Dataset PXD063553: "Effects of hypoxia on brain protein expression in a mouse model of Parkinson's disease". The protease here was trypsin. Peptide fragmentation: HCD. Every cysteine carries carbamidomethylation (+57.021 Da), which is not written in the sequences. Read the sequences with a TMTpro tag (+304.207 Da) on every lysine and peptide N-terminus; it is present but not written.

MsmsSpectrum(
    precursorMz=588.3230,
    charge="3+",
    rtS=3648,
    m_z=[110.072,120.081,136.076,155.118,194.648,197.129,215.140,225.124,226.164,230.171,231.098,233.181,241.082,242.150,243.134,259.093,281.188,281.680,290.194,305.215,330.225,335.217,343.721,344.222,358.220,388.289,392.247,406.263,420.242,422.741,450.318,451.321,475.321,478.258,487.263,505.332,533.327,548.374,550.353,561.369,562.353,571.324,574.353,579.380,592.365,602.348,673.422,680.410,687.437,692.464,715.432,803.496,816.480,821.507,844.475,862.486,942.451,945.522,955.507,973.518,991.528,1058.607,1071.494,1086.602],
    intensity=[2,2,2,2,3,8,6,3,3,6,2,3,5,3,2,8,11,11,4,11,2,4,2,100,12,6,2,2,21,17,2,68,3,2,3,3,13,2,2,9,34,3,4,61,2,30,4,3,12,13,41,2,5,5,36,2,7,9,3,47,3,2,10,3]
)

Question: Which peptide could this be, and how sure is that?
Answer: DLS(+79.97)LEEIQK (secure)

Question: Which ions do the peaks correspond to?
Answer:
451.32: y1
226.16: y1++
579.38: y2
290.19: y2++
692.46: y3
821.51: y4
420.24: b1
533.33: b2
942.45: b5
1071.49: b6
561.37: y2-H2O
562.35: y2-NH3
281.68: y2-NH3++
803.50: y4-H2O
602.35: b3-H3PO4
715.43: b4-H3PO4
844.48: b5-H3PO4
973.52: b6-H3PO4
1086.60: b7-H3PO4
392.25: a1
505.33: a2
215.14: internal-LE-CO
225.12: internal-LE-H2O
231.10: internal-EE-CO
241.08: internal-EE-H2O
242.15: internal-IQ
243.13: internal-LE
259.09: internal-EE
305.22: intact tag

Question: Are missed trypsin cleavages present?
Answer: It has none.